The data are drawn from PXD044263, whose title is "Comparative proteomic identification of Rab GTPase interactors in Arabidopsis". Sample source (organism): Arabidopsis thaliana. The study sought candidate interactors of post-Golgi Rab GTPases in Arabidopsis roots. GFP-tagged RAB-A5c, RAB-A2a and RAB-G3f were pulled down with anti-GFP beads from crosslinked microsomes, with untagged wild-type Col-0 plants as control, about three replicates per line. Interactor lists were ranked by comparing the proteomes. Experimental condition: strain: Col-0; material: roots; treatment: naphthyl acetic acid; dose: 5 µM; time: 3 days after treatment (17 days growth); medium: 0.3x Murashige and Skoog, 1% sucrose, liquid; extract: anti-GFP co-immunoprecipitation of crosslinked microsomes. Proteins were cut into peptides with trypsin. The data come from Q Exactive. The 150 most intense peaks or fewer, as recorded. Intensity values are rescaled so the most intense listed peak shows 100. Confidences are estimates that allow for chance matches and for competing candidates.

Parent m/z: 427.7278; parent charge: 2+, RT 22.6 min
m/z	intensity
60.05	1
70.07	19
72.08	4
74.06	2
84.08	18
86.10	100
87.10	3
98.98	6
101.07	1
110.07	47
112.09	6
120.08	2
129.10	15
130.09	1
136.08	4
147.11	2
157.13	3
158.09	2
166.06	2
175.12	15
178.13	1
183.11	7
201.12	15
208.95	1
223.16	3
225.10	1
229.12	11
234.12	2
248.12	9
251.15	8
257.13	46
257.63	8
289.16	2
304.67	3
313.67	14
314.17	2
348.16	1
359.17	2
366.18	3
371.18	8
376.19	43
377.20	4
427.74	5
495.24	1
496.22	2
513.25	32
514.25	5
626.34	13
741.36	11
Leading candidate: LDLHSNR
Estimated confidence: 0.99
Lower-ranked matches: none in contention
Formula: C35H59N13O12 | Monoisotopic mass: 853.4406 Da | Mass error: +0.5 ppm | Explained intensity: 82% | Backbone bonds with an ion: 6 of 6 | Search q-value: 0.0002
Ions assigned: imm(S) (60.05), imm(L/I) (86.10), imm(L/I) isotope (87.10), imm(H) (110.07), imm(R-NH3) (112.09), y1-NH3 (158.09), y1 (175.12), a2 (201.12), internal LH-CO (223.16), internal HS (225.10), b2 (229.12), y4-H2O++ (248.12), internal LH (251.15), y4++ (257.13), y4++ isotope (257.63), y2 (289.16), y5-H2O++ (304.67), y5++ (313.67), y5++ isotope (314.17), y3-NH3 (359.17), internal DLH (366.18), y6++ (371.18), y3 (376.19), y3 isotope (377.20), y4-H2O (495.24), y4-NH3 (496.22), y4 (513.25), y4 isotope (514.25), y5 (626.34), y6 (741.36)